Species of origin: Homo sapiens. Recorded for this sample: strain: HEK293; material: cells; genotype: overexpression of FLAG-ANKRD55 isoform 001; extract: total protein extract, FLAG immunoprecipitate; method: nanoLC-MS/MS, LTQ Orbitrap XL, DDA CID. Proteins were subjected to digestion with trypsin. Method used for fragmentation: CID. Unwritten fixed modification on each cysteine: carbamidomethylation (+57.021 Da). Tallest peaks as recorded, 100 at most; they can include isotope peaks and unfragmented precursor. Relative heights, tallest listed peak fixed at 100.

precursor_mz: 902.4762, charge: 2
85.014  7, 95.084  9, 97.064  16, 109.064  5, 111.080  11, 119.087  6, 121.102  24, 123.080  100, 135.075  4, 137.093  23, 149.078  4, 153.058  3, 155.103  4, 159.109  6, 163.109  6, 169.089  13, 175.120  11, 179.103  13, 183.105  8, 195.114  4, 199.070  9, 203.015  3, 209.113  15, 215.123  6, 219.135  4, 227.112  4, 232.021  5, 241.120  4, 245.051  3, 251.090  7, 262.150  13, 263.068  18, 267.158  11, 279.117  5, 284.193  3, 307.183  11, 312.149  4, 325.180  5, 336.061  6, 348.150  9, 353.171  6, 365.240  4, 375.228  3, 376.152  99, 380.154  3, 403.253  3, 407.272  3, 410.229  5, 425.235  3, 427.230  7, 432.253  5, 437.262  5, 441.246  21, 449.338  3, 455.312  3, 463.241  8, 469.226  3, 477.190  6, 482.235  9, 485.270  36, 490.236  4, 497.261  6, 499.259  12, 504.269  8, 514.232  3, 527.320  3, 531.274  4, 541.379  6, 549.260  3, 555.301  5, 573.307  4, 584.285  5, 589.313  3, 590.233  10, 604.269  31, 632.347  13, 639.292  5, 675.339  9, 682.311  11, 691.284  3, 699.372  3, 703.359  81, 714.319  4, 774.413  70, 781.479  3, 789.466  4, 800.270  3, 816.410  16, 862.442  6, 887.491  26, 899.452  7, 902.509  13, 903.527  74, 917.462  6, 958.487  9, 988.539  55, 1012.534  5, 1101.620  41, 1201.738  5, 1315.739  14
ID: M[Oxidation]DILDVLTLAAQELSR [confident, 99%]
PTMs: oxidation on M1; Chemical formula: C77H134N20O27S; Calculated mass: 1802.9448 Da; Precursor error: -3.9 ppm; Intensity explained: 42%; Source protein: Telomere length regulation protein TEL2 homolog (TELO2, Q9Y4R8); Protein positions: 610-625; Neutral mass: 1802.938 Da
Identified fragments: 175.12 y1, 262.15 y2, 375.23 y3, 504.27 y4, 632.35 y5, 703.36 y6, 774.41 y7, 887.49 y8, 988.54 y9, 1101.62 y10, 1315.74 y12, 263.07 b2, 376.15 b3, 604.27 b5, 816.41 b7, 917.46 b8, 199.07 b2-CH4SO, 425.24 b4-CH4SO, 899.45 b8-H2O, 1012.53 b9-H2O